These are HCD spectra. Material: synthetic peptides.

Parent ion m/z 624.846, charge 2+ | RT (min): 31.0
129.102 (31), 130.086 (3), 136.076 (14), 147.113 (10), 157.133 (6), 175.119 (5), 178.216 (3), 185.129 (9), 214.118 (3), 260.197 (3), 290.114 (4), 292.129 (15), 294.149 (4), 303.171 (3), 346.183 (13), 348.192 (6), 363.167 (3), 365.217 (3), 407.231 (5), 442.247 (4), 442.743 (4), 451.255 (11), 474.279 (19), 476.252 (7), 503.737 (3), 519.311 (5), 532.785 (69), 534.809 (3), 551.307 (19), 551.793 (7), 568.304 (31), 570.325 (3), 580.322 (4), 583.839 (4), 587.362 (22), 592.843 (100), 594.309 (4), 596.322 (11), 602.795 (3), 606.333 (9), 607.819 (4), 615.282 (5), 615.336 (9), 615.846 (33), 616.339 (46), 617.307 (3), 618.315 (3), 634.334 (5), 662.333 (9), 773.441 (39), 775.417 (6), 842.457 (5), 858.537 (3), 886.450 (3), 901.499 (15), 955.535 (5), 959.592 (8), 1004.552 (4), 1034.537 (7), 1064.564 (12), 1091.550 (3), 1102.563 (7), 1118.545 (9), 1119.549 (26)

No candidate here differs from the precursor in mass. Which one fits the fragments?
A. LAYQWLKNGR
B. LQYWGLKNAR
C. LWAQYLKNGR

Answer: A
b and y ions matched: 15 for A, 2 for B and 7 for C.

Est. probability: 99%
Interpreted peaks: {"136.08": "imm Y", "157.13": "a2", "175.12": "y1", "185.13": "b2", "292.13": "internal YQ", "346.18": "y3", "348.19": "b3", "363.17": "internal AYQ", "442.74": "y7-NH3^2+", "451.26": "y7^2+", "474.28": "y4", "476.25": "b4", "532.79": "y8^2+", "568.30": "y9^2+", "587.36": "y5", "615.85": "parent-H2O^2+", "616.34": "parent-NH3^2+", "634.33": "a5", "662.33": "b5", "773.44": "y6", "775.42": "b6", "901.50": "y7", "1064.56": "y8"}